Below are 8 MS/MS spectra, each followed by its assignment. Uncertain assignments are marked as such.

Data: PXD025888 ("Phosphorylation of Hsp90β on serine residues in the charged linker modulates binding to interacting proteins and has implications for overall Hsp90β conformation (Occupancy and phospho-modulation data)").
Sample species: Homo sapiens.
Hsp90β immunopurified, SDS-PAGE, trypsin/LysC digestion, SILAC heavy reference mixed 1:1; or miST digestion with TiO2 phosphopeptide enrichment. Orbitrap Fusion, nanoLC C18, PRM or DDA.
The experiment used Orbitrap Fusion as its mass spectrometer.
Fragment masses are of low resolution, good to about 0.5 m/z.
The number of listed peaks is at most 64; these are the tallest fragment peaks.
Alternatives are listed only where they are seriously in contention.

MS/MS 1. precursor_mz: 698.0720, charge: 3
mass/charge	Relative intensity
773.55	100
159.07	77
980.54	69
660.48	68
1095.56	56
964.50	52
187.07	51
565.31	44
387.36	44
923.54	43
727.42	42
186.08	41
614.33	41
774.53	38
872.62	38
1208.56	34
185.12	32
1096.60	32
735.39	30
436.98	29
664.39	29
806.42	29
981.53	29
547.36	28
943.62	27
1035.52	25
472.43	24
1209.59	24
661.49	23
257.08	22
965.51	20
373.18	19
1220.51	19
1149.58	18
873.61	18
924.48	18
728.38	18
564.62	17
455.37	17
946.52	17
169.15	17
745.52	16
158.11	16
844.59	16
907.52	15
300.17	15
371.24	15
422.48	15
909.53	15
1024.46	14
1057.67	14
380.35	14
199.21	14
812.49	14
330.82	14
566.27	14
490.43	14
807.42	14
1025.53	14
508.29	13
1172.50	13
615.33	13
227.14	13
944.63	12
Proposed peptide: GR(+10.01)LPLLLVANAGTAAVGHTDK(+8.01) 0.99
Modified residues: a heavy SILAC label on R2 and a heavy SILAC label on K21; Formula: C79[13C]12H156N22[15N]6O27; Neutral mass: 2091.194 Da; Residues whose order the peaks leave open: G1-L3, P4-L5, T19-K21
Assigned peaks: 773.55 is b7+ or y16++, 660.48 is b6+ or y14++, 964.50 is y10+, 565.31 is y5+, 387.36 is b7++, 186.08 is y3++, 872.62 is b8+, 735.39 is y7+, 436.98 is b8++, 664.39 is y6+, 806.42 is y8+, 547.36 is b5+, 943.62 is b9+, 1035.52 is y11+, 965.51 is y10+ M+1, 1220.51 is y13+, 1149.58 is y12+, 873.61 is b8+ M+1, 946.52 is y10-H2O+, 169.15 is b3++, 745.52 is a7+, 844.59 is a8+, 907.52 is y9+, 371.24 is y3+, 1057.67 is b10+, 330.82 is b6++, 566.27 is y5+ M+1, 807.42 is y8+ M+1, 508.29 is y4+, 944.63 is b9+ M+1

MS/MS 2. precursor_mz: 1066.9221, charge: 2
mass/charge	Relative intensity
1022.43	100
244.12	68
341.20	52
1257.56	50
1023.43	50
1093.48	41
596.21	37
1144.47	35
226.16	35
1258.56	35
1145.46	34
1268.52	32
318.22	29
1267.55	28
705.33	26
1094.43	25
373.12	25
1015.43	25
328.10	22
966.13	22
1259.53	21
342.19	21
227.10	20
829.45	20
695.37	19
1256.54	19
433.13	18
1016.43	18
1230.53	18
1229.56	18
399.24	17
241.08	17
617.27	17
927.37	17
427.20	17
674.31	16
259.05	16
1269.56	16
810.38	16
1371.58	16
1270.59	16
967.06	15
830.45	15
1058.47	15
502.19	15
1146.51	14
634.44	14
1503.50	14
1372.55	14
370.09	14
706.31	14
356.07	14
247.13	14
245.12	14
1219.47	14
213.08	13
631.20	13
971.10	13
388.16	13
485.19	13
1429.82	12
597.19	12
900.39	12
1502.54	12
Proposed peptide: DQEEEMDYAPDDVYDYK(+8.01) 0.99
Modified residues: a heavy SILAC label on K17; Formula: C85[13C]6H125N17[15N]2O38S; Protein's organism: Homo sapiens; Neutral mass: 2131.830 Da; Residues whose order the peaks leave open: D1-Q2, P10-D11, Y16-K17
Assigned peaks: 1022.43 is y8+, 244.12 is b2+, 1023.43 is y8+ M+1, 1093.48 is y9+, 596.21 is y4+, 226.16 is b2-H2O+, 318.22 is y2+, 1094.43 is y9+ M+1, 373.12 is b3+, 695.37 is y5+, 1256.54 is y10+, 433.13 is y3+, 810.38 is y6+, 1371.58 is y11+, 502.19 is b4+, 1372.55 is y11+ M+1, 356.07 is b3-NH3+, 631.20 is b5+, 485.19 is b4-NH3+, 597.19 is y4+ M+1, 1502.54 is y12+

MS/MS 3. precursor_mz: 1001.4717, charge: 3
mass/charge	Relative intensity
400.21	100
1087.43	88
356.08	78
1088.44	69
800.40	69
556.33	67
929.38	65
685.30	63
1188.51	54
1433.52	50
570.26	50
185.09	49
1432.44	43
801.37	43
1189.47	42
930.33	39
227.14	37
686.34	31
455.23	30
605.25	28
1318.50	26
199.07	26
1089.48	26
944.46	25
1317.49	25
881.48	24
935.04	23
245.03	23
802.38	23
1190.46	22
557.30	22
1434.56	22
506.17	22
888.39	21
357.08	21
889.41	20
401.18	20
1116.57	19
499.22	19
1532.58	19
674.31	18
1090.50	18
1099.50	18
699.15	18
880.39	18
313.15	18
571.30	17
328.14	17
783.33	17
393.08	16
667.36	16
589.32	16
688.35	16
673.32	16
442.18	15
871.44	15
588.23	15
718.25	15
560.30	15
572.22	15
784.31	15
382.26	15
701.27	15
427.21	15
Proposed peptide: VLDNYLTSPLPEEVDETSAEDEGVSQR(+10.01) 0.99
Modified residues: a heavy SILAC label on R27; Formula: C120[13C]6H198N28[15N]4O52; Protein's organism: Homo sapiens; Neutral mass: 3001.393 Da; Residues whose order the peaks leave open: V1-D3, T7-L10, P11-V14, S18-A19
Assigned peaks: 400.21 is y3+, 1087.43 is y10+, 1088.44 is y10+ M+1, 800.40 is y7+, 556.33 is y5+, 929.38 is y8+, 685.30 is y6+, 1188.51 is y11+, 185.09 is y1+, 1432.44 is y13+, 801.37 is y7+ M+1, 1189.47 is y11+ M+1, 930.33 is y8+ M+1, 686.34 is y6+ M+1, 605.25 is b5+, 1317.49 is y12+, 935.04 is y17-H2O++, 557.30 is y5+ M+1, 888.39 is b8-H2O+, 401.18 is y3+ M+1, 1116.57 is b10+, 499.22 is y4+, 1099.50 is b10-NH3+, 313.15 is y2+, 328.14 is b3+, 783.33 is y7-NH3+, 667.36 is y6-H2O+, 442.18 is b4+, 588.23 is b5-NH3+, 718.25 is b6+, 382.26 is y3-H2O+, 701.27 is b6-NH3+

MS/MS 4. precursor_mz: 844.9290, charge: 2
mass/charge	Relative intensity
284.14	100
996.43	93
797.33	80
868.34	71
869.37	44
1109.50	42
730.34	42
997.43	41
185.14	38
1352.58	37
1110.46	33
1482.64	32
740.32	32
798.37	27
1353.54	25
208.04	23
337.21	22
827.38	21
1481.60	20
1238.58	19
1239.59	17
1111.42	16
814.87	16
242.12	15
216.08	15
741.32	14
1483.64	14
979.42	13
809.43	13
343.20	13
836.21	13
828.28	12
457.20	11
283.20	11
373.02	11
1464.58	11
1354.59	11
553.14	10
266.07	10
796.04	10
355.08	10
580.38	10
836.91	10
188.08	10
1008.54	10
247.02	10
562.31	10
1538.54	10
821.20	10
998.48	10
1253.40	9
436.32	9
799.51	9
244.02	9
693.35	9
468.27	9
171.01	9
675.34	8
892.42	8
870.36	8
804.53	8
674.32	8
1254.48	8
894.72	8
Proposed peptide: AK(+8.01)ENELQAGPWNTGR(+10.01) 0.99
Modified residues: a heavy SILAC label on K2 and a heavy SILAC label on R15; Formula: C59[13C]12H111N17[15N]6O24; Protein's organism: Homo sapiens; Neutral mass: 1687.843 Da; Residues whose order the peaks leave open: P10-W11
Assigned peaks: 996.43 is y9+, 797.33 is y7+, 868.34 is y8+, 869.37 is y8+ M+1, 1109.50 is y10+, 997.43 is y9+ M+1, 185.14 is y1+, 1352.58 is y12+, 1110.46 is y10+ M+1, 740.32 is y6+, 798.37 is y7+ M+1, 1353.54 is y12+ M+1, 208.04 is b2+, 337.21 is b3+, 1481.60 is y13+, 1238.58 is y11+, 1239.59 is y11+ M+1, 242.12 is y2+, 979.42 is y9-NH3+, 809.43 is y14++, 343.20 is y3+, 836.21 is parent-H2O++, 457.20 is y4+, 1464.58 is y13-NH3+, 580.38 is b5+, 562.31 is b5-H2O+, 693.35 is b6+, 675.34 is b6-H2O+, 892.42 is b8+

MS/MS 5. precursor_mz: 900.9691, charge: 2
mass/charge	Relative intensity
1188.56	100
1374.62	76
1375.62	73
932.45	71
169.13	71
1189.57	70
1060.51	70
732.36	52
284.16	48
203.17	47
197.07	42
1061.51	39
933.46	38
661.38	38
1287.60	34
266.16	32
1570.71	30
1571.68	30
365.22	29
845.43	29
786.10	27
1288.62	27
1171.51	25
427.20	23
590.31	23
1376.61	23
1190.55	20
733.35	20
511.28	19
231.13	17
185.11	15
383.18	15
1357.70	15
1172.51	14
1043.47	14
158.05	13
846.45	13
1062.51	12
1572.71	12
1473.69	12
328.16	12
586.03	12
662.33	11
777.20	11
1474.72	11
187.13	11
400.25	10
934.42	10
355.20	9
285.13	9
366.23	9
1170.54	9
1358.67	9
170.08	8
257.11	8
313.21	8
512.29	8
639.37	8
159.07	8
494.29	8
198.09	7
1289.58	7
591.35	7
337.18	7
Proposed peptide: MVPVSVQQSLAAYNQR(+10.01) 0.99
Modified residues: a heavy SILAC label on R16; Formula: C71[13C]6H127N19[15N]4O24S; Protein's organism: Homo sapiens; Neutral mass: 1799.924 Da; Residues whose order the peaks leave open: M1-V2, Y13-N14
Assigned peaks: 1188.56 is y10+, 1374.62 is y12+, 1375.62 is y12+ M+1, 932.45 is y8+, 1189.57 is y10+ M+1, 1060.51 is y9+, 732.36 is y6+, 203.17 is a2+, 1061.51 is y9+ M+1, 933.46 is y8+ M+1, 661.38 is y5+, 1287.60 is y11+, 1570.71 is y14+, 1571.68 is y14+ M+1, 845.43 is y7+, 786.10 is y14++, 1288.62 is y11+ M+1, 1171.51 is y10-NH3+, 427.20 is y3+ or b4+, 590.31 is y4+, 733.35 is y6+ M+1, 231.13 is b2+, 185.11 is y1+, 1357.70 is b13-NH3+, 1172.51 is y10-NH3+ M+1, 1043.47 is y9-NH3+, 846.45 is y7+ M+1, 1473.69 is y13+, 328.16 is b3+, 662.33 is y5+ M+1, 1474.72 is y13+ M+1, 1170.54 is y10-H2O+, 1358.67 is b13-NH3+ M+1, 313.21 is y2+, 591.35 is y4+ M+1

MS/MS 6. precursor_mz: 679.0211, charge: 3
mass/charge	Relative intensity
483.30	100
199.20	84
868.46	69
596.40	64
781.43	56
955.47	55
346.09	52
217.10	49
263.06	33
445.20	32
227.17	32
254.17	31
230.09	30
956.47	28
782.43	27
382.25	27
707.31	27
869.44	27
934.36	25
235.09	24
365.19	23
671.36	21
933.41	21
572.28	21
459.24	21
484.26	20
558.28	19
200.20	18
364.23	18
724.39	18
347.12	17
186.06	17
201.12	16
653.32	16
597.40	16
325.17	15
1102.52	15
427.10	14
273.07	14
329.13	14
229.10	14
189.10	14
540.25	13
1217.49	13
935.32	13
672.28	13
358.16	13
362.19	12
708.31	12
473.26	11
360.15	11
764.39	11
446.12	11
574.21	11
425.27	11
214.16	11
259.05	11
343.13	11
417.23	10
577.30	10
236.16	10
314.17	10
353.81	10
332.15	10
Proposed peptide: LLSEEVFDFSSGQITQVK(+8.01) 0.99
Modified residues: a heavy SILAC label on K18; Formula: C85[13C]6H143N19[15N]2O31; Protein's organism: Homo sapiens; Neutral mass: 2034.041 Da; Residues whose order the peaks leave open: V17-K18
Assigned peaks: 483.30 is y4+, 199.20 is a2+, 868.46 is y8+, 596.40 is y5+, 781.43 is y7+, 955.47 is y9+, 227.17 is b2+, 254.17 is y2+, 956.47 is y9+ M+1, 782.43 is y7+ M+1, 382.25 is y3+, 869.44 is y8+ M+1, 365.19 is y3-NH3+, 671.36 is b6+, 933.41 is b8+, 572.28 is b5+, 484.26 is y4+ M+1, 364.23 is y3-H2O+, 724.39 is y6+, 653.32 is b6-H2O+, 597.40 is y5+ M+1, 1102.52 is y10+, 1217.49 is y11+, 764.39 is y7-NH3+, 425.27 is b4-H2O+, 314.17 is b3+

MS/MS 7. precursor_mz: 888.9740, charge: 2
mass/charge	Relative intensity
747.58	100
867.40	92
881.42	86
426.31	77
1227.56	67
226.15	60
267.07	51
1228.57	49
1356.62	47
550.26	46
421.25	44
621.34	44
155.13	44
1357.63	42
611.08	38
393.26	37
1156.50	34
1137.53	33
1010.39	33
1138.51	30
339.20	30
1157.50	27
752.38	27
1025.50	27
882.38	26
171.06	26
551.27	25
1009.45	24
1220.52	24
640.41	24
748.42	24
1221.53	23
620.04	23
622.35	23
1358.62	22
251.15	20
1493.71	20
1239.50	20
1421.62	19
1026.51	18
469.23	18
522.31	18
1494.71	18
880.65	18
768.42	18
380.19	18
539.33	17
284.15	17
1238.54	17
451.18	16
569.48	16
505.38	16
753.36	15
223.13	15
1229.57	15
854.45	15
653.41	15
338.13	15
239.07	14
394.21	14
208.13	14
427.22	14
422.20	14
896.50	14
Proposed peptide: VAIHEAMEQQTISIAK(+8.01) 0.99
Modified residues: a heavy SILAC label on K16; Formula: C70[13C]6H129N19[15N]2O25S; Protein's organism: Homo sapiens; Neutral mass: 1775.933 Da; Residues whose order the peaks leave open: V1-A2
Assigned peaks: 747.58 is y13++, 881.42 is b8+, 426.31 is y4+, 1227.56 is y11+, 226.15 is y2+, 1228.57 is y11+ M+1, 1356.62 is y12+, 550.26 is b5+, 421.25 is b4+, 621.34 is b6+, 155.13 is y1+, 1357.63 is y12+ M+1, 393.26 is a4+, 1156.50 is y10+, 1137.53 is b10+, 339.20 is y3+, 1157.50 is y10+ M+1, 752.38 is b7+, 1025.50 is y9+, 882.38 is b8+ M+1, 171.06 is b2+, 1009.45 is b9+, 1220.52 is b11-H2O+, 640.41 is y6+, 620.04 is b11++, 1493.71 is y13+, 1421.62 is b13-NH3+, 1026.51 is y9+ M+1, 522.31 is a5+ or y5-NH3+, 1494.71 is y13+ M+1, 768.42 is y7+, 539.33 is y5+, 284.15 is b3+, 1238.54 is b11+, 569.48 is b10++, 505.38 is b9++, 753.36 is b7+ M+1, 208.13 is y2-H2O+, 427.22 is y4+ M+1, 422.20 is b4+ M+1, 896.50 is y8+

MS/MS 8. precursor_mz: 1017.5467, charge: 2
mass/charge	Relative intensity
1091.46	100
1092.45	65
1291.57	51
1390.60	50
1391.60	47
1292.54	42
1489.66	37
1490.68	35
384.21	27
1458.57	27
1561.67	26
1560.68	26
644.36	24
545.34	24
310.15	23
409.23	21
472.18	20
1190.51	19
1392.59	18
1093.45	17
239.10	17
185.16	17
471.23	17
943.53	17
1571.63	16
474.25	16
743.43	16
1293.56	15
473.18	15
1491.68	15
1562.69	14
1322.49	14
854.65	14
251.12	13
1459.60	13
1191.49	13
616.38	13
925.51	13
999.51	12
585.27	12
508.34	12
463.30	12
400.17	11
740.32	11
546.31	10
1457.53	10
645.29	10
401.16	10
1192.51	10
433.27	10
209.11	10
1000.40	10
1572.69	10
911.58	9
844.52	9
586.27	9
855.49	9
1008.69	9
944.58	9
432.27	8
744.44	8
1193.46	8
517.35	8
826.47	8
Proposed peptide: not identified
Neutral mass: 2033.079 Da